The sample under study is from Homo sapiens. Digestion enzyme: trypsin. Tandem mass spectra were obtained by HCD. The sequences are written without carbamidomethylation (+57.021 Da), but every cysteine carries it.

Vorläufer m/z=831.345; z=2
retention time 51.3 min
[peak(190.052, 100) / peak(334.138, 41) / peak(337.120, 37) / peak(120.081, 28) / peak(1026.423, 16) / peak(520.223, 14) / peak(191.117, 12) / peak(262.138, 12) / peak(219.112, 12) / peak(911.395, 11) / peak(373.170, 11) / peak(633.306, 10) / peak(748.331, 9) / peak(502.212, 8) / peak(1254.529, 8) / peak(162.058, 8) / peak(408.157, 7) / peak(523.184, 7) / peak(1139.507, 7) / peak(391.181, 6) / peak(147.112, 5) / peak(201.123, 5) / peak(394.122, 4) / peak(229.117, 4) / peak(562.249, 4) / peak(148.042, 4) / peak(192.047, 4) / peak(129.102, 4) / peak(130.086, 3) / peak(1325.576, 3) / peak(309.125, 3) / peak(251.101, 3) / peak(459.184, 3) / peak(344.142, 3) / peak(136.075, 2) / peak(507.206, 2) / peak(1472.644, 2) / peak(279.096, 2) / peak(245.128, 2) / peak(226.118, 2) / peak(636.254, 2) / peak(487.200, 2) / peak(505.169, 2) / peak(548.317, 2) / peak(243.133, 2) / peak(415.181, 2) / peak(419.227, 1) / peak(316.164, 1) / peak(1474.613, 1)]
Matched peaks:
- y1, 147.112
- y2, 262.138
- y3, 391.181
- y4, 520.223
- y5, 633.306
- y6, 748.331
- y7, 911.395
- y8, 1026.423
- y9, 1139.507
- y10, 1254.529
- y11, 1325.576
- y12, 1472.644
- b1, 190.052
- b2, 337.120
- b3, 408.157
- b4, 523.184
- y1-H2O, 129.102
- y1-NH3, 130.086
- y3-H2O, 373.170
- y4-H2O, 502.212
- b4-CH4SO, 459.184
- b4-H2O, 505.169
- a1, 162.058
- a2, 309.125
- int(FA-CO), 191.117
- int(DL-CO), 201.123
- int(FA), 219.112
- int(DL), 229.117
- int(IE), 243.133
- int(DY-CO), 251.101
- int(DY), 279.096
- int(FAD), 334.138
- int(DLD), 344.142
- int(DYD), 394.122
- int(ADLD), 415.181
- int(DIEE), 487.200
- int(DLDY), 507.206
- imm(F), 120.081
- imm(Y), 136.075
Call: [Acetyl]-M[Oxidation]FADLDYDIEEDK
Conf.: almost certain, 99%
Next best: none found
Mods: acetylation on the N-terminus and oxidation on M1 | Molecular formula: C72H104N14O29S | Calculated mass: 1660.6814 Da | Matched intensity: 95% | Organism: Homo sapiens | Observed mass: 1660.675 Da | Order not shown by the fragments: none